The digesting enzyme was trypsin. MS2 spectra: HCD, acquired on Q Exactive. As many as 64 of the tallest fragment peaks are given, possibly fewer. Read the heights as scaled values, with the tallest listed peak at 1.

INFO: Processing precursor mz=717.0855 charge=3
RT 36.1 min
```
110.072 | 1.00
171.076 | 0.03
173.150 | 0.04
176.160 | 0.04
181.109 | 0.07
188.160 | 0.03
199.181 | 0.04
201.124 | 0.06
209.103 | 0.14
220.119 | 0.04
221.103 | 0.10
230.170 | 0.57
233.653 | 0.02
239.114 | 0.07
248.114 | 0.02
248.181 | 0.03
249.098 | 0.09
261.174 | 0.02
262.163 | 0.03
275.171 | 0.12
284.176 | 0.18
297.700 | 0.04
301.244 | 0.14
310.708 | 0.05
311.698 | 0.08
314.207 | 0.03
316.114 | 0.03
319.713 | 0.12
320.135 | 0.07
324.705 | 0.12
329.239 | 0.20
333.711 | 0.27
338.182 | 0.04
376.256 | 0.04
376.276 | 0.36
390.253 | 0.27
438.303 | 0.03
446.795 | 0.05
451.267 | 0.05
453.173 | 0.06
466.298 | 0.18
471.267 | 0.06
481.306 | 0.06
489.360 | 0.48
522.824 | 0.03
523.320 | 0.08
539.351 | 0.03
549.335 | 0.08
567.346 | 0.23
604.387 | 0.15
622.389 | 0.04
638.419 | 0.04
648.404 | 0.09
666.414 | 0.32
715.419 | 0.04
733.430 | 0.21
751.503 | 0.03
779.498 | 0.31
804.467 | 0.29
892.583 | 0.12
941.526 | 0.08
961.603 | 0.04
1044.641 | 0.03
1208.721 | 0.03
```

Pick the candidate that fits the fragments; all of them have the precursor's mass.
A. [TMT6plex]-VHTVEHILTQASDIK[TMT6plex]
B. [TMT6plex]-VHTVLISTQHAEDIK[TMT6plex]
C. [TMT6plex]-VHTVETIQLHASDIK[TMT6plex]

Option B: [TMT6plex]-VHTVLISTQHAEDIK[TMT6plex].

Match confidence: almost certain
Identified fragments:
376.276	y1 +K[TMT6plex]
489.360	y2 +I
604.387	y3 +D
733.430	y4 +E
804.467	y5 +A
941.526	y6 +H
471.267	y6++
329.239	b1 +[TMT6plex]-V
466.298	b2 +H
233.653	b2++
567.346	b3 +T
284.176	b3++
666.414	b4 +V
333.711	b4++
779.498	b5 +L
390.253	b5++
892.583	b6 +I
446.795	b6++
1208.721	b9 +STQ
715.419	y4-H2O
549.335	b3-H2O
275.171	b3-H2O++
648.404	b4-H2O
324.705	b4-H2O++
961.603	b7-H2O
481.306	b7-H2O++
301.244	a1
438.303	a2
539.351	a3
638.419	a4
751.503	a5
181.109	HA-CO internal
201.124	TV internal
209.103	HA internal
221.103	HT-H2O internal
239.114	HT internal
314.207	TVL internal
316.114	AED internal
338.182	HTV internal
451.267	HTVL internal
453.173	HAED internal
110.072	imm. H
230.170	tag ion